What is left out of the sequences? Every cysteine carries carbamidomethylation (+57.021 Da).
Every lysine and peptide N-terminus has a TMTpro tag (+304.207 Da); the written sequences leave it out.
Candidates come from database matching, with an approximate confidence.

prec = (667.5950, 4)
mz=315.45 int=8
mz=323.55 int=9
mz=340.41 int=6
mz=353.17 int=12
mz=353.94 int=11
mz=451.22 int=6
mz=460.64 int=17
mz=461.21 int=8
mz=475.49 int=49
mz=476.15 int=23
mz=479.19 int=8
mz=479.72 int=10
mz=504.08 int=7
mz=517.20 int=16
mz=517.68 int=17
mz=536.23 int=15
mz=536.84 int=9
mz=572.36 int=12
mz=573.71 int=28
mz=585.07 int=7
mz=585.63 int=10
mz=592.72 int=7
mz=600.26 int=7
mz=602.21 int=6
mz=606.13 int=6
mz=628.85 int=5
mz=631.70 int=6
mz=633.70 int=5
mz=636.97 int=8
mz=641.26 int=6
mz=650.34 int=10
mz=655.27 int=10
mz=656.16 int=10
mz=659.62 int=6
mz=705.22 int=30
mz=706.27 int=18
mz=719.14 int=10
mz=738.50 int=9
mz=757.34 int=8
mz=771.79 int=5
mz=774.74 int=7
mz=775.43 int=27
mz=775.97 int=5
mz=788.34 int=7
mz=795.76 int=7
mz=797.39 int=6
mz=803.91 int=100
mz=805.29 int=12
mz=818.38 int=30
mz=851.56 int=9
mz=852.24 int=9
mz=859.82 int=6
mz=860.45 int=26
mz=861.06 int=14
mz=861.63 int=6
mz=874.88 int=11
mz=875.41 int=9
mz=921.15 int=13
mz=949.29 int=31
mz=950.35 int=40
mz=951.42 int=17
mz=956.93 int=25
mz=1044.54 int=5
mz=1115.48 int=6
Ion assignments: 705.22 = y5, 353.17 = y5^2, 852.24 = y6, 949.29 = y7, 475.49 = y7^2, 818.38 = y13^2, 874.88 = y14^2, 572.36 = b3, 757.34 = b5, 774.74 = b11^2, 803.91 = b12^2, 859.82 = b13^2
Sequence: PGLGQYLCNQLGLPFPCLCR (good)
Formula: C112[13C]7H188N30[15N]2O31S3
Error: +2.0 ppm
Intensity explained: 34%
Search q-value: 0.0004
From protein: Pyridoxal-dependent decarboxylase domain-containing protein 1 (Pdxdc1, Q99K01)
Location: 184-203
Species: Mus musculus
Neutral mass: 2666.351 Da

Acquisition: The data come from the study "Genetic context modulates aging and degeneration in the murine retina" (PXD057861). The sample comes from Mus musculus. Experimental condition: material: retina; mixed conditions: nine mouse strains at 4, 12 and 18 months, both sexes, plus pooled carrier channel. The peptides come from proteins digested with trypsin. The spectra come from Orbitrap Eclipse, and fragmentation was by CID. Fragments were measured at unit resolution, so match them within 0.5 m/z.